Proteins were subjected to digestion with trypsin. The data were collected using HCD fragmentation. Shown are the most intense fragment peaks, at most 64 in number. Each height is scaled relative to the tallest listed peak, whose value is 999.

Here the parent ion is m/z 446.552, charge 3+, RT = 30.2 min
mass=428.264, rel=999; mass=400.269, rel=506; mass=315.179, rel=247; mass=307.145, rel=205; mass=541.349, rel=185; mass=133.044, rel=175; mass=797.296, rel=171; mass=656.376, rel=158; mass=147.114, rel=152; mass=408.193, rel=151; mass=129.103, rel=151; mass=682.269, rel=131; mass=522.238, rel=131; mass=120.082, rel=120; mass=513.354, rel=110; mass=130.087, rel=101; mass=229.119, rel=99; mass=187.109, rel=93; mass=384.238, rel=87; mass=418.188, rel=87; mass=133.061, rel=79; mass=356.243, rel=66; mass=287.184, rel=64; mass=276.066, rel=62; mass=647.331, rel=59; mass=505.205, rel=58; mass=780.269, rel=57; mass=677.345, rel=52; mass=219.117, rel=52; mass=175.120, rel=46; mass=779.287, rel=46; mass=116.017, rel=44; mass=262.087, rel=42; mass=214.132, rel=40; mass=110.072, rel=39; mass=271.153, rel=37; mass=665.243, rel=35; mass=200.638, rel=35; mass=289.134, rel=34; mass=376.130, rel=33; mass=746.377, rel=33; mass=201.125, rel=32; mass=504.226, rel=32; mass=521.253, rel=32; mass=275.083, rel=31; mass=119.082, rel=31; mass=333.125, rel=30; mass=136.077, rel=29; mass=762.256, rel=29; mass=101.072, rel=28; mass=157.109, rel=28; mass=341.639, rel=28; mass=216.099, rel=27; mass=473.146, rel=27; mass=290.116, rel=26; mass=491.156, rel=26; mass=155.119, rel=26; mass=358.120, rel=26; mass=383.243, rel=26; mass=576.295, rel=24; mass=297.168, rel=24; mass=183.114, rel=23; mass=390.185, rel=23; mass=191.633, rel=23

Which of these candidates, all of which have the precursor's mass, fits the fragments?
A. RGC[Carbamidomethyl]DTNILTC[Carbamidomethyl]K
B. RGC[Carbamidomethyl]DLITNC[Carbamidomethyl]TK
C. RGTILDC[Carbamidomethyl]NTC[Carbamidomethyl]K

Choice C, RGTILDC[Carbamidomethyl]NTC[Carbamidomethyl]K.

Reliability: 99%
What each peak is: 428.26: b4; 400.27: a4; 315.18: b3; 307.15: y2; 541.35: b5; 133.04: C(cam) immonium; 797.30: y6; 656.38: b6; 147.11: y1; 408.19: y3; 129.10: y1-18; 682.27: y5; 522.24: y4; 513.35: a5; 130.09: y1-17; 229.12: int. LD; 287.18: a3; 276.07: int. DC[Carbamidomethyl]; 780.27: y6-17; 779.29: y6-18; 262.09: int. TC[Carbamidomethyl]; 214.13: b2; 665.24: y5-17; 289.13: y2-18; 376.13: int. C[Carbamidomethyl]NT; 201.13: int. LD-28; 504.23: y4-18; 275.08: int. C[Carbamidomethyl]N; 333.13: y5-17(2+); 341.64: y5(2+); 216.10: int. NT; 290.12: y2-17; 491.16: int. DC[Carbamidomethyl]NT; 358.12: int. C[Carbamidomethyl]NT-18; 297.17: b3-18; 390.19: y3-18